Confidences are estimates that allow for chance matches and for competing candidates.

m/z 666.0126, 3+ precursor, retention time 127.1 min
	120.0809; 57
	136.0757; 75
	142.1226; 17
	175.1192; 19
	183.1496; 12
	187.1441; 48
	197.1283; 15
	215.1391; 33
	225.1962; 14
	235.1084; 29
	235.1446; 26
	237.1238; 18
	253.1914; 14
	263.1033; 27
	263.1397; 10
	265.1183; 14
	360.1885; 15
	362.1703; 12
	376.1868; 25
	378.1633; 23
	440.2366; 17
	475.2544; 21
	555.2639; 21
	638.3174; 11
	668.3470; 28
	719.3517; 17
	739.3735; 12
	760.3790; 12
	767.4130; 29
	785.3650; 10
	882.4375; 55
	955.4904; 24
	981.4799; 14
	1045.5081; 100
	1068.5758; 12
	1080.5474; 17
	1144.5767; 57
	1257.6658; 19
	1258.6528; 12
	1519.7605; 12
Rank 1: ITYVDFLVYDVLDQHR (99%)
Chemical formula: C93H138N22O27
Share of listed intensity explained: 83%
Bonds covered: 11 of 15
Order taken from the database: I1-T2, Y3-V4, D5-F6, Q14-H15
Peak assignments: 175.1192 = y1, 440.2366 = y3, 555.2639 = y4, 668.3470 = y5, 767.4130 = y6, 882.4375 = y7, 1045.5081 = y8, 1144.5767 = y9, 1257.6658 = y10, 1519.7605 = y12, 760.3790 = y12^2, 215.1391 = b2, 739.3735 = b6, 197.1283 = b2-H2O, 360.1885 = b3-H2O, 187.1441 = a2, 235.1084 = internal DF-CO, 235.1446 = internal YV-CO, 237.1238 = internal TY-CO, 263.1033 = internal DF, 263.1397 = internal YV, 265.1183 = internal TY, 362.1703 = internal VDF, 376.1868 = internal DFL, 378.1633 = internal YVD, 475.2544 = internal VDFL, 120.0809 = F immonium, 136.0757 = Y immonium

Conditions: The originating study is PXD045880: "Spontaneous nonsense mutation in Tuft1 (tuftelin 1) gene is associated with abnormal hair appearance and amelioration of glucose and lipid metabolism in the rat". Sample source (organism): Rattus norvegicus. Sample details: strain: BXH6 recombinant inbred; material: liver; genotype: Tuft1 nonsense mutant. Proteins were subjected to digestion with trypsin. Instrument: Orbitrap Exploris 480 (fragmentation by HCD).